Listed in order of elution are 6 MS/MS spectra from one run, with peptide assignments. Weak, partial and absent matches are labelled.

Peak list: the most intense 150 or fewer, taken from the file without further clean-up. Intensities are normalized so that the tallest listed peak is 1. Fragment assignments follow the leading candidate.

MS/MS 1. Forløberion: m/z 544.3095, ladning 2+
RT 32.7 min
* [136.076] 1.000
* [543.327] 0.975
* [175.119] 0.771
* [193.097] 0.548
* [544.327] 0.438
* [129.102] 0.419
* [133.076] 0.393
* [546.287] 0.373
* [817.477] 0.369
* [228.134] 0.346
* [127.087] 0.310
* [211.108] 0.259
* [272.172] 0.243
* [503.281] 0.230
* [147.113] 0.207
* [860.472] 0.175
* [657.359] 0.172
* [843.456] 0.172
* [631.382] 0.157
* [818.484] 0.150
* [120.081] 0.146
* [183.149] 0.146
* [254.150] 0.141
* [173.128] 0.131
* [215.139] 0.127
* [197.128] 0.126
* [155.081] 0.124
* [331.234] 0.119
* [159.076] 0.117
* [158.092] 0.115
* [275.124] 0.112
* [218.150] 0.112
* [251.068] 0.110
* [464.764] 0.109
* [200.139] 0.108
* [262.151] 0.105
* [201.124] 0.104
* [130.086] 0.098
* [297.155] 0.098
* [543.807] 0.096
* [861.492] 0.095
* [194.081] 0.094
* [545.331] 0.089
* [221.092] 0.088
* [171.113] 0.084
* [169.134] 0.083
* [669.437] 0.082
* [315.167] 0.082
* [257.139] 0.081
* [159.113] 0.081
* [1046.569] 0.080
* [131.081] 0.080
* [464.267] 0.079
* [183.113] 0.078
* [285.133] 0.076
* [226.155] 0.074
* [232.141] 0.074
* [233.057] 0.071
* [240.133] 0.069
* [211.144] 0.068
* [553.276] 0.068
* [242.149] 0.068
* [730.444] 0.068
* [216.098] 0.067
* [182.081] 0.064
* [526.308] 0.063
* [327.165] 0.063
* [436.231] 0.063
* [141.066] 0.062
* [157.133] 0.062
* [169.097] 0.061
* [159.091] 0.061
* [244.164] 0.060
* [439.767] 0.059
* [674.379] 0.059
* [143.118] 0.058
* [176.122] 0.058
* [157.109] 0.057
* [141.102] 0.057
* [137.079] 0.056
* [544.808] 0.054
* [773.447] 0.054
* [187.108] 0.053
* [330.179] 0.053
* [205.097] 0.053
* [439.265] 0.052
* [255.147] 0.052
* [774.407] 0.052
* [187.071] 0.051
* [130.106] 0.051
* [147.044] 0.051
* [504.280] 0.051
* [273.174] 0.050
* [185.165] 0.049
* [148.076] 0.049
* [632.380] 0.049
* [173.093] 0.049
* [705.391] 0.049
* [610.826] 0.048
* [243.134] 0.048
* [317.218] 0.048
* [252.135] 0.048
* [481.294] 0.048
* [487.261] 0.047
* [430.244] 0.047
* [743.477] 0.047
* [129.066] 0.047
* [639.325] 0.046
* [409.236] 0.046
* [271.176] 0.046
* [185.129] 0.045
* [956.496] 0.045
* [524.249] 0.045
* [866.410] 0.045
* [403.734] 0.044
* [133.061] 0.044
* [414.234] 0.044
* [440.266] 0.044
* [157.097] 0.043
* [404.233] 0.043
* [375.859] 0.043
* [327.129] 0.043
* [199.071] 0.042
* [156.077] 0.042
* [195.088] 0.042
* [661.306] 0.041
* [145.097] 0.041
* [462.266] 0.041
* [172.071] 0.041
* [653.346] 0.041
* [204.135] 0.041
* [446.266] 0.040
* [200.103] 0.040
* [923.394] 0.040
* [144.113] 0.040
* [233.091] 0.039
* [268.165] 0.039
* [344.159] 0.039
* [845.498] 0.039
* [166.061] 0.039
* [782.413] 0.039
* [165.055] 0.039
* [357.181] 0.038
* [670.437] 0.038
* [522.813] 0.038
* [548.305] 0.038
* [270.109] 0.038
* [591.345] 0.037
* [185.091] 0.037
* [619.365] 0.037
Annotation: 147.113 is y1, 218.150 is y2, 331.234 is y3, 446.266 is y4, 503.281 is y5, 674.379 is y6, 773.447 is y7, 860.472 is y8, 228.134 is b2, 315.167 is b3, 414.234 is b4, 129.102 is y1-H2O, 130.086 is y1-NH3, 201.124 is y2-NH3, 657.359 is y6-NH3, 843.456 is y8-NH3, 211.108 is b2-NH3, 297.155 is b3-H2O, 200.139 is a2, 130.106 is y1-H2O iso1, 504.280 is y5 iso1
Proposed sequence: VQSVK(carb)GDLAK (fairly confident)
Monoisotopic mass: 1086.6033 Da; Mass error: +1.0 ppm; Protein match: protein-synthesizing GTPase (PTSG_11647, F2TXL0); Protein positions: 411-420

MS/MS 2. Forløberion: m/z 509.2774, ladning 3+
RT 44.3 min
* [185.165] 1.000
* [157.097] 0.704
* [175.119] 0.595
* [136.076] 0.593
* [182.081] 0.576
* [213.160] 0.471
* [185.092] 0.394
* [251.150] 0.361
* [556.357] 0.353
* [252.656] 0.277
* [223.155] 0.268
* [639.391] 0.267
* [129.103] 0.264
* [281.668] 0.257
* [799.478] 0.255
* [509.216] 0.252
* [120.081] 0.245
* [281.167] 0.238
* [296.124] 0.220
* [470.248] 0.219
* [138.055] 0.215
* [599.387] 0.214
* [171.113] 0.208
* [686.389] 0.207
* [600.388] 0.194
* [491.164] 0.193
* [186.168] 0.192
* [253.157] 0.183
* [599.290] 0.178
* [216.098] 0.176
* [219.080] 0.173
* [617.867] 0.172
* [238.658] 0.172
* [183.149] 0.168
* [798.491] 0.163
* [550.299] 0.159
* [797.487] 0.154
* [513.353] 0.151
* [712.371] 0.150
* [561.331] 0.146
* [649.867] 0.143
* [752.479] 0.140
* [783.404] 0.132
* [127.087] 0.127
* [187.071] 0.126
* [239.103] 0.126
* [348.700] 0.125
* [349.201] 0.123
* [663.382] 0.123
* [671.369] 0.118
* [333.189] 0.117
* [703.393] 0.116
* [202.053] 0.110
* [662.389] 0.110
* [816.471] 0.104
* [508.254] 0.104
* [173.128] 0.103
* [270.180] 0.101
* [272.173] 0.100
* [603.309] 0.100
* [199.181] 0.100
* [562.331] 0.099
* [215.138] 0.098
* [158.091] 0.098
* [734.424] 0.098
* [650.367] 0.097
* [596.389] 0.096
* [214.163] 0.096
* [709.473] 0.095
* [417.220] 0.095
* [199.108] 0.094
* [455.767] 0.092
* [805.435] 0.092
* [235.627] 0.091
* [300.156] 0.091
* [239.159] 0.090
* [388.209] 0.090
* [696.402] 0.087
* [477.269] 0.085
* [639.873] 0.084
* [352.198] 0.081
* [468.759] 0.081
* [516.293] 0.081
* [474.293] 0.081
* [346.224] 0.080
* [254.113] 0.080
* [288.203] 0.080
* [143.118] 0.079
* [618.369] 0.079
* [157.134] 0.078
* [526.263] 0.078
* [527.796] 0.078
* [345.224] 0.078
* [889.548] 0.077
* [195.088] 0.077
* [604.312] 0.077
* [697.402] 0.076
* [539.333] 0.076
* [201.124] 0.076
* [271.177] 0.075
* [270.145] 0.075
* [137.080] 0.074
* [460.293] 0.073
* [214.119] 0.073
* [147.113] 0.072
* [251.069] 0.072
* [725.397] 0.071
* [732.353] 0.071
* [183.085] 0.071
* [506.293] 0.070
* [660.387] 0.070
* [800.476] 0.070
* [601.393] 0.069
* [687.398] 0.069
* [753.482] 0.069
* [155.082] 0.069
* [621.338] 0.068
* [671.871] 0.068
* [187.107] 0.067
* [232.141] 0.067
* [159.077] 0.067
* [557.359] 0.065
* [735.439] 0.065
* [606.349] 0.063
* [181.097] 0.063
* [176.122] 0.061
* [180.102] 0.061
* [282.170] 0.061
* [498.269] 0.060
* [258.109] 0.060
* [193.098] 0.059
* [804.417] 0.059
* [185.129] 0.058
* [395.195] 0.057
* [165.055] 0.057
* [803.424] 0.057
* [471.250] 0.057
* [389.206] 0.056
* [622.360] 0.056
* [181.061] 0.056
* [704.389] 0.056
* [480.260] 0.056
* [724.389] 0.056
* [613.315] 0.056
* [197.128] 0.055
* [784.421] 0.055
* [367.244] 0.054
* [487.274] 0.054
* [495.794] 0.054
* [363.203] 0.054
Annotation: 175.119 is y1, 288.203 is y2, 556.357 is y4, 703.393 is y5, 352.198 is y5 2+, 816.471 is y6, 477.269 is y7 2+, 527.796 is y8 2+, 671.369 is y11 2+, 185.092 is b2, 158.091 is y1-NH3, 271.177 is y2-NH3, 539.333 is y4-NH3, 639.391 is y5-CH4SO, 752.479 is y6-CH4SO, 468.759 is y7-NH3 2+, 495.794 is y8-CH4SO 2+, 254.113 is b3-H2O, 157.097 is a2, 176.122 is y1 iso1, 557.359 is y4 iso1, 671.871 is y11 2+ iso1, 753.482 is y6-CH4SO iso1
Proposed sequence: SPSSITHLM(ox)PK(carb)IR (fairly confident)
Monoisotopic mass: 1524.8082 Da; Mass error: +1.4 ppm; Protein match: AP-4 complex subunit epsilon-1 C-terminal domain-containing protein (PTSG_12113, F2U7H5); Protein positions: 191-203

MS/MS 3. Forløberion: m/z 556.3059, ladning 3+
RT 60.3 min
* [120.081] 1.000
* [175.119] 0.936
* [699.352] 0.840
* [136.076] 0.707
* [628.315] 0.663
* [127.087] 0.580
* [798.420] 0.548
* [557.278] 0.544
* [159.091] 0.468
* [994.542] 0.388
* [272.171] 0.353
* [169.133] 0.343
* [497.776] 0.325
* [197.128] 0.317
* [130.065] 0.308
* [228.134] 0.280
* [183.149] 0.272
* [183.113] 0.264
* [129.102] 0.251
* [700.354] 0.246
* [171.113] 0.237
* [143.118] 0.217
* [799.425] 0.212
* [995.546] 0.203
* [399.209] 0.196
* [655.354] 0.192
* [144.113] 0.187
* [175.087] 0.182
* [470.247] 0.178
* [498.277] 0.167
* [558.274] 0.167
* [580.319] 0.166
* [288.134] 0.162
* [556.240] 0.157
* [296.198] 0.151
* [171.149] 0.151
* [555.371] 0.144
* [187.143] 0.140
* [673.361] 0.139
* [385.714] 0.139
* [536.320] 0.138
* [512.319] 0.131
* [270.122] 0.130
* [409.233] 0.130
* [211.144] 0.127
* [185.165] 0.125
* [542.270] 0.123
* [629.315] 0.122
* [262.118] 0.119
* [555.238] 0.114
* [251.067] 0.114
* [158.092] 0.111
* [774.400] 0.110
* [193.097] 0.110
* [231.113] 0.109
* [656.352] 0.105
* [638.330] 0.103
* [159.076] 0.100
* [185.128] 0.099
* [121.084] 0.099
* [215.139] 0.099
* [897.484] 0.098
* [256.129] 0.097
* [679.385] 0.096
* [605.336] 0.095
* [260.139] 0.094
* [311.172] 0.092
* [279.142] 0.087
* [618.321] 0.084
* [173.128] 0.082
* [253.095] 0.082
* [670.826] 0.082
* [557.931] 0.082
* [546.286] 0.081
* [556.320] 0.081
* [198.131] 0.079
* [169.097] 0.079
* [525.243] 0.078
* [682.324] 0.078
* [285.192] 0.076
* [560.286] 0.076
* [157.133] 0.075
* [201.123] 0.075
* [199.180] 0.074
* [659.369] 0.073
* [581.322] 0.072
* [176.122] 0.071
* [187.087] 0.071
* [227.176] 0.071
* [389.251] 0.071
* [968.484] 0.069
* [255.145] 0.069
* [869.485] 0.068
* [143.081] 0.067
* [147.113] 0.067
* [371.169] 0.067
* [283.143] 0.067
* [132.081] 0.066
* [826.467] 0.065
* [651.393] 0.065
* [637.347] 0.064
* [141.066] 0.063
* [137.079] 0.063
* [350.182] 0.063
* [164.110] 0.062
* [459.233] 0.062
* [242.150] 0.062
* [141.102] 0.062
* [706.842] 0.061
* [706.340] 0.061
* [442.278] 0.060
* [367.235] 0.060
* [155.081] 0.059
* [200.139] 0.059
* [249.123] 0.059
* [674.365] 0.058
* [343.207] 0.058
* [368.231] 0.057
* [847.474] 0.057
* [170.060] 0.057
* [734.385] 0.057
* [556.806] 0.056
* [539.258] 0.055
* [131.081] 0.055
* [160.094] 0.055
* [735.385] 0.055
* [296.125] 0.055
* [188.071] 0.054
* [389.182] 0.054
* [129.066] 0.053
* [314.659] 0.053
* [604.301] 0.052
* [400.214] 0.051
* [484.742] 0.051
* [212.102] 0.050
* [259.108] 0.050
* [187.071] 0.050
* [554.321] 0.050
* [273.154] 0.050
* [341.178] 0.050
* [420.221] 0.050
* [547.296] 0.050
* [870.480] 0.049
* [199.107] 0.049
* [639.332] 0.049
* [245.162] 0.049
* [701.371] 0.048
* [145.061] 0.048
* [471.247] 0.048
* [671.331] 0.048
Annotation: 175.119 is y1, 399.209 is y3, 470.247 is y4, 279.142 is y5 2+, 628.315 is y6, 314.659 is y6 2+, 699.352 is y7, 350.182 is y7 2+, 798.420 is y8, 897.484 is y9, 994.542 is y10, 497.776 is y10 2+, 554.321 is y11 2+, 273.154 is b2, 459.233 is b3, 560.286 is b4, 673.361 is b5, 385.714 is b6 2+, 869.485 is b7, 158.092 is y1-NH3, 682.324 is y7-NH3, 341.178 is y7-H2O 2+, 255.145 is b2-H2O, 256.129 is b2-NH3, 542.270 is b4-H2O, 655.354 is b5-H2O, 144.113 is a1, 245.162 is a2, 242.150 is int. VAA, 296.198 is int. PVV, 367.235 is int. PVVA, 371.169 is int. TWT-H2O, 389.182 is int. TWT, 159.091 is immonium W, 160.094 is immonium W iso1, 176.122 is y1 iso1, 400.214 is y3 iso1, 471.247 is y4 iso1, 498.277 is y10 2+ iso1, 629.315 is y6 iso1, 656.352 is b5-H2O iso1, 674.365 is b5 iso1, 700.354 is y7 iso1, 799.425 is y8 iso1, 870.480 is b7 iso1, 995.546 is y10 iso1
Proposed sequence: K(carb)TWTLPVVAASASHR (tentative) / (carb)-KTWTLPVVAASASHR (doubtful)
Same sequence; the site is what is uncertain.
Protein match: Aminopeptidase (PTSG_02947, F2U3T3); Protein positions: 498-512

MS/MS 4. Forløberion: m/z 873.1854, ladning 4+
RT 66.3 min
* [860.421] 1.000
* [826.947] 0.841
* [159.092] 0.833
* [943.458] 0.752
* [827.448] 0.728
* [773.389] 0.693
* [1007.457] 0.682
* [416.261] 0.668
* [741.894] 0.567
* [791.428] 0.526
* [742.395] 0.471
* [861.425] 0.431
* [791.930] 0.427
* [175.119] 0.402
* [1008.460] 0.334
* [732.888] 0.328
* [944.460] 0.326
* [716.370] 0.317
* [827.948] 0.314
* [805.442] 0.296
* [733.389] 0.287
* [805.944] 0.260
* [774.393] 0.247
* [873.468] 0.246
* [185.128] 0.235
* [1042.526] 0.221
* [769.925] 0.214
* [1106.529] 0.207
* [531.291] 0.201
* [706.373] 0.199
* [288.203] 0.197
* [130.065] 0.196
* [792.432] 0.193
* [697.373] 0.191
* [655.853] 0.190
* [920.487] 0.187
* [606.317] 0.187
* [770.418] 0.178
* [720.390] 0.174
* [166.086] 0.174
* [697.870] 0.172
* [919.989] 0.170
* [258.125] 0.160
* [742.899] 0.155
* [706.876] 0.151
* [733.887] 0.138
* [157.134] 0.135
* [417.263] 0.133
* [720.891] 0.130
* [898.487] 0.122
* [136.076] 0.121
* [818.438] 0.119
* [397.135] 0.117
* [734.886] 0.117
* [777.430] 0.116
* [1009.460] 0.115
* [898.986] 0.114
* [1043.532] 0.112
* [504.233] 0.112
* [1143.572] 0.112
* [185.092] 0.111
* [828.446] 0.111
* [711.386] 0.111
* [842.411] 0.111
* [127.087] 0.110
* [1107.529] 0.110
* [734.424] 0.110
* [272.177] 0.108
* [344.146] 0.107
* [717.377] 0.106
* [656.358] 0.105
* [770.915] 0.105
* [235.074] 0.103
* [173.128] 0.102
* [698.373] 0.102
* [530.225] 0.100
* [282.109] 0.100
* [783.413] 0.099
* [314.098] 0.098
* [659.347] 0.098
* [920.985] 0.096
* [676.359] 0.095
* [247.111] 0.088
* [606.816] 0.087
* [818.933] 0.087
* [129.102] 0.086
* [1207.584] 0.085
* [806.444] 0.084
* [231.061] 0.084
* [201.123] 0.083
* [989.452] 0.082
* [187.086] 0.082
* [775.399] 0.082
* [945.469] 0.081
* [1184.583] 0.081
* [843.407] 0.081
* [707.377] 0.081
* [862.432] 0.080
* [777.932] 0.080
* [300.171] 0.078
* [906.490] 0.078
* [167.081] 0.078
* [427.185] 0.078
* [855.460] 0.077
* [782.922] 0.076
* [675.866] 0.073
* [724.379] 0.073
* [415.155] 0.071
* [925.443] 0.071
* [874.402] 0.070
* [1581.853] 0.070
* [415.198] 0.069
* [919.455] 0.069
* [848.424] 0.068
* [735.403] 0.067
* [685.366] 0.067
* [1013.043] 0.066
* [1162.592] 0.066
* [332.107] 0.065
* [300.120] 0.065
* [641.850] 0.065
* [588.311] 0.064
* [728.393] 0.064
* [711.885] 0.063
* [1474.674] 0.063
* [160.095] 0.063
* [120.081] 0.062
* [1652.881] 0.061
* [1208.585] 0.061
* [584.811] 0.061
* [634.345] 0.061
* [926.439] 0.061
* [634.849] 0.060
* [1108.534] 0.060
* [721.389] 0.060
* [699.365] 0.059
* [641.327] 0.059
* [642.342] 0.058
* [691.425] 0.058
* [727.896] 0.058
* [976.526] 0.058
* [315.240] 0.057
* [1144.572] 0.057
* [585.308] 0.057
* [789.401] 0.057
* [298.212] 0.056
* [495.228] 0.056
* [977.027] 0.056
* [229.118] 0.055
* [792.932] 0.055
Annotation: 175.119 is y1, 288.203 is y2, 416.261 is y4, 531.291 is y5, 659.347 is y6, 716.370 is y7, 773.389 is y8, 860.421 is y9, 1007.457 is y10, 504.233 is y10 2+, 1106.529 is y11, 1207.584 is y12, 185.128 is b2, 298.212 is b3, 734.424 is b7, 606.317 is b11 2+, 655.853 is b12 2+, 706.373 is b13 2+, 741.894 is b14 2+, 1581.853 is b15, 791.428 is b15 2+, 1652.881 is b16, 826.947 is b16 2+, 919.989 is b17 2+, 976.526 is b18 2+, 842.411 is y9-H2O, 943.458 is y10-CH4SO, 989.452 is y10-H2O, 495.228 is y10-H2O 2+, 1042.526 is y11-CH4SO, 1143.572 is y12-CH4SO, 1474.674 is y15-CH4SO, 697.373 is b13-H2O 2+, 732.888 is b14-H2O 2+, 782.922 is b15-NH3 2+, 818.438 is b16-NH3 2+, 157.134 is a2, 173.128 is int. VT-CO, 201.123 is int. VT, 229.118 is int. LD, 231.061 is int. DD, 235.074 is int. M(ox)S, 247.111 is int. VM(ox), 258.125 is int. AW, 272.177 is int. WL-CO, 300.171 is int. WL, 314.098 is int. DDT-H2O, 332.107 is int. DDT, 344.146 is int. LDD, 415.198 is int. WLD, 530.225 is int. WLDD, 159.092 is immonium W, 160.095 is immonium W iso1, 417.263 is y4 iso1, 606.816 is b11 2+ iso1, 656.358 is b12 2+ iso1, 697.870 is b13-H2O 2+ iso1, 698.373 is b13-H2O 2+ iso2, 706.876 is b13 2+ iso1, 707.377 is b13 2+ iso2, 717.377 is y7 iso1, 733.389 is b14-H2O 2+ iso1, 733.887 is b14-H2O 2+ iso2, 742.395 is b14 2+ iso1, 742.899 is b14 2+ iso2, 774.393 is y8 iso1, 775.399 is y8 iso2, 791.930 is b15 2+ iso1, 792.432 is b15 2+ iso2, 792.932 is b15 2+ iso3, 818.933 is b16-NH3 2+ iso1, 827.448 is b16 2+ iso1, 827.948 is b16 2+ iso2, 828.446 is b16 2+ iso3, 843.407 is y9-H2O iso1, 861.425 is y9 iso1, 862.432 is y9 iso2, 920.487 is b17 2+ iso1, 920.985 is b17 2+ iso2, 944.460 is y10-CH4SO iso1, 945.469 is y10-CH4SO iso2, 977.027 is b18 2+ iso1, 1008.460 is y10 iso1, 1009.460 is y10 iso2, 1043.532 is y11-CH4SO iso1, 1107.529 is y11 iso1, 1108.534 is y11 iso2, 1144.572 is y12-CH4SO iso1, 1208.585 is y12 iso1
Proposed sequence: IAIK(carb)GAHPQHDVTAVAWLDDTTVM(ox)SGGQDGALR (fairly confident)
Monoisotopic mass: 3488.7107 Da; Mass error: +0.5 ppm; Protein match: Uncharacterized protein (PTSG_10906, F2URC4); Protein positions: 624-656

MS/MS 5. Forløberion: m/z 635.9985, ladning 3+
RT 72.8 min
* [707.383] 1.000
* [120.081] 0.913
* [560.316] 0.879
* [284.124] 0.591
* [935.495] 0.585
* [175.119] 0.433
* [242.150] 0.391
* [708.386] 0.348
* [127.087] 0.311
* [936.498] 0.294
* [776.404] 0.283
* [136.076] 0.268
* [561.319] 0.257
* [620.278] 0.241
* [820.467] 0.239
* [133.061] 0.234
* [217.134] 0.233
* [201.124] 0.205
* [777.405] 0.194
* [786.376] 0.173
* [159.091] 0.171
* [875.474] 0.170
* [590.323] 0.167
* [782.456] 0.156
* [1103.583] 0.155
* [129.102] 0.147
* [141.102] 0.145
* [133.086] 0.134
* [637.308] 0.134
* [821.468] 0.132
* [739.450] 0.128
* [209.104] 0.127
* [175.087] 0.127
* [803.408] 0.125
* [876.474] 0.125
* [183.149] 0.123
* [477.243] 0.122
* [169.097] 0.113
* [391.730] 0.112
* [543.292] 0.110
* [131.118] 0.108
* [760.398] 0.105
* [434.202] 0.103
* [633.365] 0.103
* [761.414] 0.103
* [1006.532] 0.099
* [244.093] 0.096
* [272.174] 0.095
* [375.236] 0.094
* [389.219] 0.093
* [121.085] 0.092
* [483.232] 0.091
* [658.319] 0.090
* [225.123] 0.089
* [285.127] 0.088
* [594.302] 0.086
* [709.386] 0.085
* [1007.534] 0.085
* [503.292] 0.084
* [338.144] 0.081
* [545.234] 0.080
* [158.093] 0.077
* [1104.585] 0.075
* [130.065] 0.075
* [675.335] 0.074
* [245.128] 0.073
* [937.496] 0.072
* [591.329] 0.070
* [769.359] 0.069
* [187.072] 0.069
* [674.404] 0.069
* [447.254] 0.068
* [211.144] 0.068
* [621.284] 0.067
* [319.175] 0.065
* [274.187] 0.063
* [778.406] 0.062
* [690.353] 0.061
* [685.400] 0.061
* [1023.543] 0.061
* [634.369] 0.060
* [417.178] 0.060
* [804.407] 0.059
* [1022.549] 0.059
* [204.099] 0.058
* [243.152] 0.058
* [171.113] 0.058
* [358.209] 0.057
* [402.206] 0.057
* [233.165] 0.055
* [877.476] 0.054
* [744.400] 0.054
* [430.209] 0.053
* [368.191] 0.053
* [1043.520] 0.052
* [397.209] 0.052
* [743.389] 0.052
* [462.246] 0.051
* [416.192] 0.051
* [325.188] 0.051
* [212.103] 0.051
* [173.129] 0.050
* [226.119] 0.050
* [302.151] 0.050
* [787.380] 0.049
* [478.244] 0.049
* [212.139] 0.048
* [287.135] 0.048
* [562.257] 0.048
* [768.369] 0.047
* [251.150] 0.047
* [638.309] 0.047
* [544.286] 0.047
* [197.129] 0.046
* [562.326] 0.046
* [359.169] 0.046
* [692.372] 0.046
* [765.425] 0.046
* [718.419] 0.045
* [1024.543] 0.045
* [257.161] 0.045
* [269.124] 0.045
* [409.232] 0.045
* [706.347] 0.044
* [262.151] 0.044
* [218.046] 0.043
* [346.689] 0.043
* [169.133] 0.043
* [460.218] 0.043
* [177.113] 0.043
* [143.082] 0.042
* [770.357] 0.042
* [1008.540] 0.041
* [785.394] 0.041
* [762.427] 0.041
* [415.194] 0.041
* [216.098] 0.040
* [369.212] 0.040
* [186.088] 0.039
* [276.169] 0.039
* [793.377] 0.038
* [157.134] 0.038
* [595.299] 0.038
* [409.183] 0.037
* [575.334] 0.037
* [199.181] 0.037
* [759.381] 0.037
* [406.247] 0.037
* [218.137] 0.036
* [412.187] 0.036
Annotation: 175.119 is y1, 274.187 is y2, 375.236 is y3, 503.292 is y4, 707.383 is y6, 820.467 is y7, 935.495 is y8, 1006.532 is y9, 1103.583 is y10, 242.150 is b2, 389.219 is b3, 560.316 is b4, 803.408 is b6, 402.206 is b6 2+, 158.093 is y1-NH3, 257.161 is y2-NH3, 358.209 is y3-NH3, 690.353 is y6-NH3, 225.123 is b2-NH3, 543.292 is b4-NH3, 658.319 is b5-NH3, 785.394 is b6-H2O, 786.376 is b6-NH3, 477.243 is b8-H2O 2+, 141.102 is int. PA-CO, 169.097 is int. PA, 173.129 is int. TV-CO, 186.088 is int. GQ, 187.072 is int. AD, 201.124 is int. TV, 216.098 is int. DQ-CO, 226.119 is int. QP, 244.093 is int. DQ, 284.124 is int. PAD, 287.135 is int. K(carb)D, 319.175 is int. FK(carb), 397.209 is int. PADI, 415.194 is int. K(carb)DQ, 434.202 is int. FK(carb)D, 120.081 is immonium F, 121.085 is immonium F iso1, 243.152 is b2 iso1, 285.127 is int. PAD iso1, 561.319 is b4 iso1, 562.326 is b4 iso2, 708.386 is y6 iso1, 709.386 is y6 iso2, 787.380 is b6-NH3 iso1, 804.407 is b6 iso1, 821.468 is y7 iso1, 936.498 is y8 iso1, 937.496 is y8 iso2, 1007.534 is y9 iso1, 1008.540 is y9 iso2, 1104.585 is y10 iso1
Proposed sequence: IQFK(carb)DQPADIFGQTVR (fairly confident)
Monoisotopic mass: 1904.9745 Da; Mass error: -0.4 ppm; Protein match: Glucose-6-phosphate 1-dehydrogenase (PTSG_02253, F2U1N2); Protein positions: 285-300

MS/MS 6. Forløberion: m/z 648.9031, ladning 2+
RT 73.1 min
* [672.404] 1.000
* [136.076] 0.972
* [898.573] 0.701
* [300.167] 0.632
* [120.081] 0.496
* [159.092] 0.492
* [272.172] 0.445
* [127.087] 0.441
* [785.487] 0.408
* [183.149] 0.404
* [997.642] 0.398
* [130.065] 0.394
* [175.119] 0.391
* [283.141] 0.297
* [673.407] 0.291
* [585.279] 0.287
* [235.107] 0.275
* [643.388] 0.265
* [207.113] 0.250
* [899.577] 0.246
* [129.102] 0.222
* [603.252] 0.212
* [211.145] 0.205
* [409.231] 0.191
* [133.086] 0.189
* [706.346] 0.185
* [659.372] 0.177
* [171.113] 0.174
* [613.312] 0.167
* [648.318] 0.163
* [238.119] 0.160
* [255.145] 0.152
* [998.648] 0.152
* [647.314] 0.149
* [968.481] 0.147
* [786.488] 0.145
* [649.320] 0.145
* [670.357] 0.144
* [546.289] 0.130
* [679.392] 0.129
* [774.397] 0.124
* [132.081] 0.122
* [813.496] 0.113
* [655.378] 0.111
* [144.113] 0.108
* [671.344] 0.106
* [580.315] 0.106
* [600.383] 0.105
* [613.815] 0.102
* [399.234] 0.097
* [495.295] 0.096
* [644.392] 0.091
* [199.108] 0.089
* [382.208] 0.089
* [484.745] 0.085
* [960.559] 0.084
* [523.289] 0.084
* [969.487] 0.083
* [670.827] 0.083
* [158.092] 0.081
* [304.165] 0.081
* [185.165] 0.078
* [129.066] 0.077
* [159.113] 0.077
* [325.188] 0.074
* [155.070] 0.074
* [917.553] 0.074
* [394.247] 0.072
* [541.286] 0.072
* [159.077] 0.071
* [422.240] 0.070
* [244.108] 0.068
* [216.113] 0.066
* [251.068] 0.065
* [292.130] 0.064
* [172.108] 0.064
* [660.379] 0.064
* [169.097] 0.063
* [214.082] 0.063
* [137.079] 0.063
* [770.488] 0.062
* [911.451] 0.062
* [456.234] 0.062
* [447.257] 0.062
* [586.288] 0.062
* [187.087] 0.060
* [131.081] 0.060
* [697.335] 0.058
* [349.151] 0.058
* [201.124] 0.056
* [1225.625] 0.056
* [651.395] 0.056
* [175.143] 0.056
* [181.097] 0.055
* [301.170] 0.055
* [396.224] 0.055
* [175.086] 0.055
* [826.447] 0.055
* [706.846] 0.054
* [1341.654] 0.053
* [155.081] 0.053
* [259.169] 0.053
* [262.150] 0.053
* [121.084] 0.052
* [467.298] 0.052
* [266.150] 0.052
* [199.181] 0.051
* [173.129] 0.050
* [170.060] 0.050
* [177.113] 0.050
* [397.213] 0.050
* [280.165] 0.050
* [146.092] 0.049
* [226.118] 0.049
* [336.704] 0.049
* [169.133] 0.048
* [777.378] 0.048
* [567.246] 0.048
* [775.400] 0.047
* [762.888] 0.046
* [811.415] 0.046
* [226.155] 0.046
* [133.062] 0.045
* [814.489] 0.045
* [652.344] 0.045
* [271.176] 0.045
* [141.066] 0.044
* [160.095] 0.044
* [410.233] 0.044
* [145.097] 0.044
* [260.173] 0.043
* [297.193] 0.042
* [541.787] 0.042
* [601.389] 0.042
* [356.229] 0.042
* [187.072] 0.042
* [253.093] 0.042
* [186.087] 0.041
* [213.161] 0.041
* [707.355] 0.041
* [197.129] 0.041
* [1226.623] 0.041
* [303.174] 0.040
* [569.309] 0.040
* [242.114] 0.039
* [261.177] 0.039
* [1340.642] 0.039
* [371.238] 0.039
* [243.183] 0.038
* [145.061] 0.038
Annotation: none made
Proposed sequence: not identified

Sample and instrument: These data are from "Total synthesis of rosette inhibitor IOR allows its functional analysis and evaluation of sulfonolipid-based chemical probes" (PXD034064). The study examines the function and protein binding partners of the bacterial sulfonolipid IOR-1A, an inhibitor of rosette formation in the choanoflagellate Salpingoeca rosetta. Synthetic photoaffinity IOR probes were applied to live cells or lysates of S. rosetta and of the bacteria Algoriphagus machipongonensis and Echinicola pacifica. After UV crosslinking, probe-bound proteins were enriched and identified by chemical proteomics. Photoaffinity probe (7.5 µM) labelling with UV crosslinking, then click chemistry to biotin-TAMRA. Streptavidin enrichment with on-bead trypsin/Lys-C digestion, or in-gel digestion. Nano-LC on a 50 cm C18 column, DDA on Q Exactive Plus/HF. enzyme=trypsin.